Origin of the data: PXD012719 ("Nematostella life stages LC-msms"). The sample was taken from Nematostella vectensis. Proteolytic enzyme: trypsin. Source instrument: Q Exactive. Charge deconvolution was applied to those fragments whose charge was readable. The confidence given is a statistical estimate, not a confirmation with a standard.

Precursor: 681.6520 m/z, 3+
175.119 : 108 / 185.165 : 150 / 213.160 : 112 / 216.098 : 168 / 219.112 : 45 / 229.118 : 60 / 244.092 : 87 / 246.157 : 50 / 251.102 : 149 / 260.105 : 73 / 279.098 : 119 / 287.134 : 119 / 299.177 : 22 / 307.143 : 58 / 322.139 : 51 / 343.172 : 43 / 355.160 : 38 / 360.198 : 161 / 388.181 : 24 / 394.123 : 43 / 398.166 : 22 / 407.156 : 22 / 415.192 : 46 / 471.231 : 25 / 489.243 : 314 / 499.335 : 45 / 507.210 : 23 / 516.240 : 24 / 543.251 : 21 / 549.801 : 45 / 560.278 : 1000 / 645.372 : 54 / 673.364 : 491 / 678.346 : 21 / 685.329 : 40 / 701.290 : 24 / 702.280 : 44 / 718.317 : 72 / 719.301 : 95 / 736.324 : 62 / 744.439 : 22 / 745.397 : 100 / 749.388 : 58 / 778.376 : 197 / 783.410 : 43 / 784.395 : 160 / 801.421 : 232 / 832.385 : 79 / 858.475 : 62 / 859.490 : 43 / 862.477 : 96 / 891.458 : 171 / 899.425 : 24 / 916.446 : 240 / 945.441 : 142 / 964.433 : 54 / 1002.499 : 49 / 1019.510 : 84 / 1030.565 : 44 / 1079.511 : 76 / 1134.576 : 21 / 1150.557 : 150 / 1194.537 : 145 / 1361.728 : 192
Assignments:
175.119  y1
216.098  b2
229.118  int. ID
244.092  int. DQ
246.157  y2
251.102  int. DY-CO
279.098  int. DY
287.134  b3
322.139  int. TGY
343.172  y3-NH3
360.198  y3
394.123  int. DYD
398.166  b4-NH3
407.156  int. YDQ
415.192  b4
471.231  y4-H2O
489.243  y4
507.210  int. IDYD
516.240  b5
543.251  y5-NH3
560.278  y5
673.364  y6
718.317  b7-H2O
719.301  b7-NH3
736.324  b7
783.410  y7-H2O
784.395  y7-NH3
801.421  y7
832.385  b8-NH3
899.425  y8-NH3
916.446  y8
964.433  b9
1079.511  y9
1194.537  y10
First choice: TNAQTGYIDYDQLAENAR
Conf.: 0.99
Modifications: none; Molecular formula: C86H131N25O33; Error: +0.0 ppm; Bond coverage: 15 of 17; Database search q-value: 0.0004; Source protein: Serine hydroxymethyltransferase (NEMVEDRAFT_v1g129467, A7SS63); Location: 164-181